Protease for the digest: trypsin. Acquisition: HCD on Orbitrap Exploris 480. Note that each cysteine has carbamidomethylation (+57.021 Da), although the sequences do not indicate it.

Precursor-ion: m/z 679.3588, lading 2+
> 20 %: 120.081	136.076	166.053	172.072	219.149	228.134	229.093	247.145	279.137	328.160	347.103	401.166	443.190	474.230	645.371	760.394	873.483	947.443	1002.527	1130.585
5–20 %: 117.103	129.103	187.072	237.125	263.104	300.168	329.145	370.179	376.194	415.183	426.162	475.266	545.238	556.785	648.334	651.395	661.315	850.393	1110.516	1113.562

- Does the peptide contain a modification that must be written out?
  No, none.

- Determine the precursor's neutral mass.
  1356.703 Da [(m/z − 1.00728) × 2].

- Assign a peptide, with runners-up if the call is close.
  VQQEIDAVVGGSR (confidence 0.99)

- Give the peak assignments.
  376.194 [y4]; 475.266 [y5]; 645.371 [y7]; 760.394 [y8]; 873.483 [y9]; 1002.527 [y10]; 1130.585 [y11]; 228.134 [b2]; 1113.562 [y11-NH3]; 556.785 [y11-H2O^2]

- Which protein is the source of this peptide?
  Cytochrome P450 2P7 (cyp2p7, Q5TZ75), residues 331 to 343.

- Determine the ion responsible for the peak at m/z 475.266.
  The m/z 475.266 peak is y5, meaning the last 5 residues (VGGSR), charge 1+.

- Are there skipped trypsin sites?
  Missed cleavages: none.